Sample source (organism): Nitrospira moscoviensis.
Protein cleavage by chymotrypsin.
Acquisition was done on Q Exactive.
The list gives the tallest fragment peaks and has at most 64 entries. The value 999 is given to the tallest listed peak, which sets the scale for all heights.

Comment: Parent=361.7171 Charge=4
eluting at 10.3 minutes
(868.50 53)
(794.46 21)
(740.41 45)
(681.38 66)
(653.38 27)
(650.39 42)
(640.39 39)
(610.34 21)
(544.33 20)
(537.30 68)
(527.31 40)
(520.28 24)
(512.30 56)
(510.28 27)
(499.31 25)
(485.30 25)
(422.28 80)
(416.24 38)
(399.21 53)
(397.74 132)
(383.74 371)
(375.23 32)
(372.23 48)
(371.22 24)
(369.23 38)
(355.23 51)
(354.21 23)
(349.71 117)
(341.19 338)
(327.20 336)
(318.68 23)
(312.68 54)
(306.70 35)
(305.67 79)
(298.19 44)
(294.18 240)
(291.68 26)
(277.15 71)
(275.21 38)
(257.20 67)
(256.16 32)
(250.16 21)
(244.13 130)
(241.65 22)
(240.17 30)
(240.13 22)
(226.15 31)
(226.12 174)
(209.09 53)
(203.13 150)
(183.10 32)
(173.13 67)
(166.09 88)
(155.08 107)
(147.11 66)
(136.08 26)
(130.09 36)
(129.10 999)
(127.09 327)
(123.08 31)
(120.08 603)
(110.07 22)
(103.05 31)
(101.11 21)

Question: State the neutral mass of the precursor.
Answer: In daltons, 1442.839, from (m/z − 1.00728) × 4.

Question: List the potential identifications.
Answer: GPKGRNAILDKKF (99%)

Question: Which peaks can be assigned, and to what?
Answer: 101.11 = imm K; 120.08 = imm F; 127.09 = a2; 155.08 = b2; 166.09 = y1; 203.13 = y3-NH3++; 226.15 = int. PK; 244.13 = int. DK; 257.20 = int. KK; 277.15 = y2-NH3; 294.18 = y2; 305.67 = b6++; 341.19 = b7++; 372.23 = int. DKK; 397.74 = b8++; 399.21 = int. GRNA; 422.28 = y3; 520.28 = y4-NH3; 537.30 = y4; 610.34 = b6; 650.39 = y5; 681.38 = b7; 794.46 = b8

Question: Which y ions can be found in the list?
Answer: y1, y2, y3, y4 and y5.

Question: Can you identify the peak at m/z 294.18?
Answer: What appears at m/z 294.18 is y2, namely the last 2 residues (KF), charge 1+.

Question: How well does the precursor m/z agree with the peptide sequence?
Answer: Referenced to the computed m/z of 361.7162, the error is +2.4 ppm.

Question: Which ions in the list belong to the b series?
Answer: b2, b6, b7 and b8.